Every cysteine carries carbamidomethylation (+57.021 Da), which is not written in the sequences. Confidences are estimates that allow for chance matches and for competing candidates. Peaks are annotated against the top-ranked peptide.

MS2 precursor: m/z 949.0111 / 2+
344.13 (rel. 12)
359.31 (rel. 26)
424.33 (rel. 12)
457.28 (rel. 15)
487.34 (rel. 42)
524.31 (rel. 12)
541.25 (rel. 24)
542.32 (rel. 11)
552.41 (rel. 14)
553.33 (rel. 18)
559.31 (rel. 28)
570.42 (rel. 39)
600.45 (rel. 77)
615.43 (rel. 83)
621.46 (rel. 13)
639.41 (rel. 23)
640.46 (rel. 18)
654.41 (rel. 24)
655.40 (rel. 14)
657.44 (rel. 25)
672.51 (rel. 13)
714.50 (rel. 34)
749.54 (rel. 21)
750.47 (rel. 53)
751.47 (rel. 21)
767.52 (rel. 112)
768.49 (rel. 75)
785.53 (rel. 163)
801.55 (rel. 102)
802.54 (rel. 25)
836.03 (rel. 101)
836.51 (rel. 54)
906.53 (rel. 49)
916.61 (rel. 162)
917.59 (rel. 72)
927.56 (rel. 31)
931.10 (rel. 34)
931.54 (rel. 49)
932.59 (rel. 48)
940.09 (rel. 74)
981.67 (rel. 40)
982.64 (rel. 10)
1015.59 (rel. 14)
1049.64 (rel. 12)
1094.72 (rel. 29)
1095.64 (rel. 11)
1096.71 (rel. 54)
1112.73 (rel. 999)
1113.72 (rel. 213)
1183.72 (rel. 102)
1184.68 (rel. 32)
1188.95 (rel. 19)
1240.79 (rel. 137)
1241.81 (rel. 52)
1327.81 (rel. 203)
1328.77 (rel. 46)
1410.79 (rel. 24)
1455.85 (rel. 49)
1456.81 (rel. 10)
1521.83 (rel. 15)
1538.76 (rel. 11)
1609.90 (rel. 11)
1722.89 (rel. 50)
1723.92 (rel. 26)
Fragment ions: {"359.31": "y_3", "487.34": "y_4", "615.43": "y_5", "801.55": "y_7", "916.61": "y_8", "1112.73": "y_10", "1240.79": "y_12", "1327.81": "y_13", "1455.85": "y_14", "836.03": "y_16++", "570.42": "b_5", "657.44": "b_6", "785.53": "b_8", "981.67": "b_10", "1096.71": "b_11", "1410.79": "b_14", "1609.90": "b_16", "1722.89": "b_17", "1094.72": "y_10-H2O", "424.33": "b_4-H2O", "552.41": "b_5-H2O", "639.41": "b_6-H2O", "767.52": "b_8-H2O", "1521.83": "b_15-NH3", "1183.72": "y_11 or b_12", "940.09": "parent-H2O++", "802.54": "y_7 isotope", "917.59": "y_8 isotope", "982.64": "b_10 isotope", "1113.72": "y_10 isotope", "1241.81": "y_12 isotope", "1328.77": "y_13 isotope", "1456.81": "y_14 isotope", "1723.92": "b_17 isotope"}
First choice: LLSQQSGAPVDSVQQALR
Match confidence: 99%
PTMs: none | Intensity explained: 79% | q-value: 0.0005 | Measured neutral mass: 1896.008 Da | Stretches of unproven order: S3-Q4, G7-A8, P9-V10, S12-V13

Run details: Sampled organism(s): Acidithiobacillus caldus. Cells pelleted, proteins acetone-precipitated, urea/thiourea dissolved, reduced, alkylated, digested with LysC and trypsin, STAGE-tip cleanup; nanoUPLC HSS T3 C18, 180 min gradient, LTQ Orbitrap Elite positive mode, CID ion-trap MS/MS. Recorded for this sample: material: planktonic cells. Proteins were subjected to digestion with trypsin. Instrument of acquisition: LTQ Orbitrap Elite. Fragment masses are of low resolution, good to about 0.5 m/z.